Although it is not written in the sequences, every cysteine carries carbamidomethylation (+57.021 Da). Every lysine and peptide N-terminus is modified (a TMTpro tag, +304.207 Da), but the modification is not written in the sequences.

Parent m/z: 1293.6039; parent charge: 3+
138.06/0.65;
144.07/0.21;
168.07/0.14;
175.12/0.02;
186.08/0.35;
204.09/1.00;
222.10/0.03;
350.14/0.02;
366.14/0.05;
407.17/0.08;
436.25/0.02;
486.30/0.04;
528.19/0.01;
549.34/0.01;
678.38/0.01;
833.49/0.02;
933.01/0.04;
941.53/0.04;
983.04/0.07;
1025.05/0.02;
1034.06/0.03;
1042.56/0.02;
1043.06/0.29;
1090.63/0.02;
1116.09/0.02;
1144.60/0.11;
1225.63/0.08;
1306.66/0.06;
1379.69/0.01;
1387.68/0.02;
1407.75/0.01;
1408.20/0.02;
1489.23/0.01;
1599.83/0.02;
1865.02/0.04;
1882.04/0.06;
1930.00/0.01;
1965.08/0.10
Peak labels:
* 175.12 = y(1) +R
* 486.30 = y(4) +PTL
* 833.49 = y(7) +SFL
* 1090.63 = y(10) +GSL
* 436.25 = b(1) +M
* 549.34 = b(2) +I
* 678.38 = b(3) +E
* 138.06 = ox HexNAc fragment
* 144.07 = ox HexNAc fragment
* 168.07 = ox HexNAc-2H2O
* 186.08 = ox HexNAc-H2O
* 204.09 = ox HexNAc
* 366.14 = ox HexHexNAc
* 528.19 = ox Hex2HexNAc
* 941.53 = Y0++
* 1043.06 = Y1++
* 1116.09 = Y1+Fuc++
* 1144.60 = Y2++
* 1225.63 = Y3++
* 1306.66 = Y4++
* 1387.68 = Y5++
* 1882.04 = Y0
Ranked matches:
1. MIENGSLSFLPTLR carrying about 1997 Da of N-glycan of unsettled composition (90%)
Measured neutral mass: 3877.790 Da

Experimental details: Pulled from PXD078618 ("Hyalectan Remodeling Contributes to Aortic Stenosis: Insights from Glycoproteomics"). The biological source of the sample is Homo sapiens. Experimental condition: material: aortic valve leaflet; extract: guanidine HCl extract, glycopeptide enriched (HILIC-Z); multiplexed groups: control valve, noncalcified and calcified regions of diseased valve, pooled reference. Digested with trypsin. Precursors were fragmented using HCD; instrument: Orbitrap Ascend.